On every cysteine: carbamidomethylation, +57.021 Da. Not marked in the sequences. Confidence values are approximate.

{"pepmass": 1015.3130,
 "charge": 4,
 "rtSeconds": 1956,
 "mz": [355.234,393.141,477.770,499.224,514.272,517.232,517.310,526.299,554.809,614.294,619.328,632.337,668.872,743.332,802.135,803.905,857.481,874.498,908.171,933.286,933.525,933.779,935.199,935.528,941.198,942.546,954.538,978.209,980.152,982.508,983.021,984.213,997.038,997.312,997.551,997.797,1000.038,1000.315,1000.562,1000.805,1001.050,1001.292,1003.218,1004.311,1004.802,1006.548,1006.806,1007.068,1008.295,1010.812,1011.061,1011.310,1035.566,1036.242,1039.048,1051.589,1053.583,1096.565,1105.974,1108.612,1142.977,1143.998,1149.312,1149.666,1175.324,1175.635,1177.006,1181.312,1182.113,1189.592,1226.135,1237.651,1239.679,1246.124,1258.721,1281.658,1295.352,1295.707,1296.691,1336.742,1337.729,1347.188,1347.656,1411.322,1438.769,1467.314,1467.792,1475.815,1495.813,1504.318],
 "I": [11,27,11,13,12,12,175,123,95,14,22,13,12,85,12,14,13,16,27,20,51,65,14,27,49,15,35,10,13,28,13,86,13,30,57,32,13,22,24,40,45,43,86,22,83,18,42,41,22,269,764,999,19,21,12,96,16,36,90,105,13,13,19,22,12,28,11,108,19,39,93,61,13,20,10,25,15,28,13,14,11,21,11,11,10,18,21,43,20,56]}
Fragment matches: 477.770 (y(9)++) | 514.272 (b(8)++) | 517.310 (y(5)+) | 526.299 (y(10)++) | 554.809 (y(11)++) | 614.294 (b(5)+) | 619.328 (y(12)++) | 632.337 (y(6)+) | 668.872 (y(13)++) | 743.332 (b(6)+) | 857.481 (y(8)+) | 874.498 (b(23)+++) | 908.171 (b(24)+++) | 941.198 (b(25)+++) | 954.538 (y(9)+) | 978.209 (y(28)+++) | 982.508 (y(19)-H2O++) | 983.021 (y(19)-NH3++) | 984.213 (b(26)+++) | 1003.218 (b(27)+++) | 1010.812 (prec-H2O++++) | 1011.061 (prec-NH3++++) | 1011.310 (prec-NH3++++ isotope) | 1035.566 (b(28)+++) | 1051.589 (y(10)+) | 1105.974 (y(31)+++) | 1108.612 (y(11)+) | 1142.977 (b(31)+++) | 1181.312 (b(32)+++) | 1237.651 (y(12)+) | 1239.679 (b(10)+) | 1295.352 (b(36)+++) | 1296.691 (b(11)+) | 1336.742 (y(13)+) | 1467.314 (b(26)-NH3++) | 1475.815 (b(26)++) | 1495.813 (b(27)-NH3++) | 1504.318 (b(27)++)
Interpretation: QAEREEKRVLGLVLLRGENLVSMTVEGPPPKDTGIAR 0.90
Monoisotopic mass: 4057.2106 Da
Mass error: +3.0 ppm
From protein: Small nuclear ribonucleoprotein-associated proteins B and B' (SNRPB, P14678)

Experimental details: Derived from Homo sapiens. enzyme=trypsin. Which fragmentation method? HCD.